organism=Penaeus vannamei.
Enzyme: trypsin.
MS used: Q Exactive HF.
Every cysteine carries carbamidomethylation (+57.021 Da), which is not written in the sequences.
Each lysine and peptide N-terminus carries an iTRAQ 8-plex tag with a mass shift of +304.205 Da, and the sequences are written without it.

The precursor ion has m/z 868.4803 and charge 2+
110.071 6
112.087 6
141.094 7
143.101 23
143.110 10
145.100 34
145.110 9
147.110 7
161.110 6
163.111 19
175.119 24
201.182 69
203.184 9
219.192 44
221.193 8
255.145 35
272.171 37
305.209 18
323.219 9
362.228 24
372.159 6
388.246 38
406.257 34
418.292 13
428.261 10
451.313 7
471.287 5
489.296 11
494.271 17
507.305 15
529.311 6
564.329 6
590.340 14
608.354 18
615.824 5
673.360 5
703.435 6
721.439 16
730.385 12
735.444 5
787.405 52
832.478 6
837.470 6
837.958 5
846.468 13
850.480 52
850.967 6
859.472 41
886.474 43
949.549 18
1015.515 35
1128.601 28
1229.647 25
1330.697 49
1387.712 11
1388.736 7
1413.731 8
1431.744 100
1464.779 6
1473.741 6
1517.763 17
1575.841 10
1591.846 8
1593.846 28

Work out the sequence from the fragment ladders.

The precursor has m/z 868.4803 and charge 2+, which gives a neutral mass of 1734.946 Da.

The y series is read from the C-terminus and starts from water plus a proton (19.018):
y1 175.119: +156.101 = R
y2 272.171: +97.052 = P
y 428.261: +156.090 = tentatively R, or G + V, order unknown
y 529.311: +101.050 = T
y 673.360: +144.049 = tentatively G + S, order unknown
y 730.385: +57.025 = G
y 787.405: +57.020 = G
y 886.474: +99.069 = V
y 1015.515: +129.041 = E
y 1128.601: +113.086 = L/I
y 1229.647: +101.046 = T
y 1330.697: +101.050 = T
Between the last y ion and the whole peptide (MH+): 405.26 = T with the terminal +304.21

Take a proton (1.007) as the start and read the b series from the N-terminus:
b1 406.257: +405.250 = T with the terminal +304.21
b2 507.305: +101.048 = T
b3 608.354: +101.049 = T
b4 721.439: +113.085 = L/I
b5 850.480: +129.041 = E
b6 949.549: +99.069 = V
b 1464.779: +515.230 = a gap, left open
How far from the last b ion to MH+ minus water? 253.16 = tentatively P + R, order unknown

Partial sequence: TTTLEVGG[144.049 Da]T[156.090 Da]PR. Mass does not tell L from I, so L stands for either.

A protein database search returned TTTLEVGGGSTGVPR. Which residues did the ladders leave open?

GS accounts for the 144.049 gap (calc. 144.053).
GV accounts for the 156.090 gap (calc. 156.090).
The whole peptide comes to 1734.942 Da, against 1734.946 measured.

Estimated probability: 99%
Peak labels:
m/z 112.087: imm(R-NH3)
m/z 175.119: y1
m/z 255.145: y2-NH3
m/z 272.171: y2
m/z 406.257: b1
m/z 428.261: y4
m/z 489.296: b2-H2O
m/z 507.305: b2
m/z 529.311: y5
m/z 590.340: b3-H2O
m/z 608.354: b3
m/z 673.360: y7
m/z 703.435: b4-H2O
m/z 721.439: b4
m/z 730.385: y8
m/z 787.405: y9
m/z 832.478: b5-H2O
m/z 850.480: b5
m/z 859.472: precursor-H2O++
m/z 886.474: y10
m/z 949.549: b6
m/z 1015.515: y11
m/z 1128.601: y12
m/z 1229.647: y13
m/z 1330.697: y14
m/z 1464.779: b13